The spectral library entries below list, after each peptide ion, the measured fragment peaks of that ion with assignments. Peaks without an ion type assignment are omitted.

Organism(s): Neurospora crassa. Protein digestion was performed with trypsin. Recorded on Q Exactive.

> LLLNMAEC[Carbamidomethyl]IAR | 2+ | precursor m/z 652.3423
102.055  26 immonium E
104.053  40 immonium M
175.119  100 y1+
199.180  91 a2+
227.175  71 b2+
519.270  22 y4+
648.311  38 y5+
719.348  40 y6+
850.387  29 y7+
964.433  36 y8+
1077.518  31 y9+
Est. probability: 0.90

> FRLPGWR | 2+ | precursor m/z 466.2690
112.087  11 immonium R-NH3
120.081  100 immonium F
158.092  18 y1-NH3+
159.092  34 immonium W
175.119  62 y1+
258.141  6 y4++
287.150  44 b2-NH3+
304.177  20 b2+
344.172  9 y2-NH3+
361.198  71 y2+
417.265  6 b3+
498.245  9 y4-NH3+
515.272  46 y4+
571.336  19 b5+
628.356  29 y5+
729.420  18 a6+
757.418  6 b6+
767.433  6 y6-NH3+
Est. probability: 0.98